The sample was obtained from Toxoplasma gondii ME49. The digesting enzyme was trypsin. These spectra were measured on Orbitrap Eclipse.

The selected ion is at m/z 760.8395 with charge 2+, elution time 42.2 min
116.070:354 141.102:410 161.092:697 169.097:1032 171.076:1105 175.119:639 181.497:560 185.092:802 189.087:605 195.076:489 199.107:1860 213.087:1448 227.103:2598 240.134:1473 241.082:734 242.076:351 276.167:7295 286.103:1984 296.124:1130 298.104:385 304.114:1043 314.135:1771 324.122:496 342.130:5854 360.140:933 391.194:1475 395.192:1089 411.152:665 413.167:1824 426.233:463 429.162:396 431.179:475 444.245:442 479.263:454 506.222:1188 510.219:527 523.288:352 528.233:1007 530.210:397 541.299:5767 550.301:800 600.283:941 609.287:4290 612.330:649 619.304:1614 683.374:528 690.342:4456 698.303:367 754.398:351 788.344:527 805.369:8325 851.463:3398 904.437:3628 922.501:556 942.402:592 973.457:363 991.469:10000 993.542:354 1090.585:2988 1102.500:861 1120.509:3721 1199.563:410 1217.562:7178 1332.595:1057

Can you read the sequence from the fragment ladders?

Neutral precursor mass: 1519.664 Da, from m/z 760.8395 at charge 2+.

We read the y series from the C-terminus, starting from water plus a proton (19.018):
y1 175.119: +156.101 = R
y2 276.167: +101.048 = T
y3 391.194: +115.027 = D
y4 506.222: +115.028 = D
y5 619.304: +113.082 = L/I
y6 690.342: +71.038 = A
y7 805.369: +115.027 = D
y8 904.437: +99.068 = V
y9 991.469: +87.032 = S
y10 1120.509: +129.040 = E
y11 1217.562: +97.053 = P
y12 1332.595: +115.033 = D
MH+ minus the last y ion: 188.08 = a gap (could be G + M, or S + T, in either order)

b series, reading in from the N-terminus, initial value a proton (1.007):
b2 189.087: +188.080 = a gap (could be G + M, or S + T, in either order)
b3 304.114: +115.027 = D
b5 530.210: +226.096 = a gap (could be E + P, in either order)

What the steps support is [188.080 Da]DPESVDALDDTR; they leave the rest open. Read L as L or I.

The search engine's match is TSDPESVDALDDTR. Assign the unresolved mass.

188.080 Da is TS, whose residues add up to 188.080.
Peptide mass: 1519.664 Da (calculated).

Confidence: 99%
Peaks accounted for: a2 161.092, b2-18 171.076, y1 175.119, internal-DP-28 185.092, b2 189.087, internal-PE-28 199.107, internal-DP 213.087, internal-PE 227.103, y2 276.167, b3-18 286.103, internal-PES-18 296.124, b3 304.114, internal-PES 314.135, internal-DPE-18 324.122, internal-DPE 342.130, y3 391.194, internal-SDPE 429.162, internal-ESVD 431.179, y4 506.222, internal-PESVD 528.233, b5 530.210, y11-18^2 600.283, y11^2 609.287, y5 619.304, y6 690.342, b7-18 698.303, y7-17 788.344, y7 805.369, y8 904.437, y9-18 973.457, y9 991.469, y10-18 1102.500, y10 1120.509, y11-18 1199.563, y11 1217.562, y12 1332.595